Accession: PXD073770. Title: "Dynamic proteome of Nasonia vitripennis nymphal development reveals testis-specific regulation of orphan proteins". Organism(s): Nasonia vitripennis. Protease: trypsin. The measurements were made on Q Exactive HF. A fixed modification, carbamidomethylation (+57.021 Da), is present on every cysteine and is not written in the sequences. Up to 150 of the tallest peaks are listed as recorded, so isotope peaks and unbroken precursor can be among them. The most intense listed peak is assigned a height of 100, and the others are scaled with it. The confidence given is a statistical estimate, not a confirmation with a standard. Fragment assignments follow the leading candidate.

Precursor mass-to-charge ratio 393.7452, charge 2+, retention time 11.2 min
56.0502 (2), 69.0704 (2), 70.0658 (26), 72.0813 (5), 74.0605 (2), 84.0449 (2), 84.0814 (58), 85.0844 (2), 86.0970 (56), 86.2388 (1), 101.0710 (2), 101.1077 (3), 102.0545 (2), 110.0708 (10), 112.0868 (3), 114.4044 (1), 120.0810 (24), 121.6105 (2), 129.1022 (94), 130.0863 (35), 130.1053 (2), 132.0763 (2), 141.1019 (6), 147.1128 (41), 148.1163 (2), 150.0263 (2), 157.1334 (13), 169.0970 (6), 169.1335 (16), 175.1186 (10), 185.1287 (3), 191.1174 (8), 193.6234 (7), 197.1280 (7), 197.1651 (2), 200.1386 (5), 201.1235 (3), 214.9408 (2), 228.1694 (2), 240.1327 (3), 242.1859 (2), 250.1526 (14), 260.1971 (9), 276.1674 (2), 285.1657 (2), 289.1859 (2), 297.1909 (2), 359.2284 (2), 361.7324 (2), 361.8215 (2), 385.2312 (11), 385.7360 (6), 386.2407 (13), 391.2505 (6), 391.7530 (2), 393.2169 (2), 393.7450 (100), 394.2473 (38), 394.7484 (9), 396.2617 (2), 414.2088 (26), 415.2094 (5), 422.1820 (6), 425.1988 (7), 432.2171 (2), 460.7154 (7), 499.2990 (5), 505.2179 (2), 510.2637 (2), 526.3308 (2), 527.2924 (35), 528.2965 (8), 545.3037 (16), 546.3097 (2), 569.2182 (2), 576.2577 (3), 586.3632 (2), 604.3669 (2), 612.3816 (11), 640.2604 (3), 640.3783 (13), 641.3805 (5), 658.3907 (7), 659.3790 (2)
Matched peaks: precursor 2+ = 393.7450; y1-H2O = 129.1022; immonium K-NH3 = 84.0814; immonium L/I = 86.0970; y1 = 147.1128; precursor 2+ M+1 = 394.2473; y1-NH3 = 130.0863; b5 = 527.2924; b4 = 414.2088; b6 = 640.3783; a6 = 612.3816; precursor-NH3 2+ = 385.2312; precursor 2+ M+2 = 394.7484; y2 = 260.1971; b5 M+1 = 528.2965; y6 = 658.3907; precursor-NH3 2+ M+1 = 385.7360; a5 = 499.2990; b4 M+1 = 415.2094; b6 M+1 = 641.3805; a1 = 101.1077; y2-H2O = 242.1859; y1 M+1 = 148.1163; y1-H2O M+1 = 130.1053; immonium K-NH3 M+1 = 85.0844; b5-NH3 = 510.2637
Sequence: KNGNLIK 0.80
Observed mass: 785.476 Da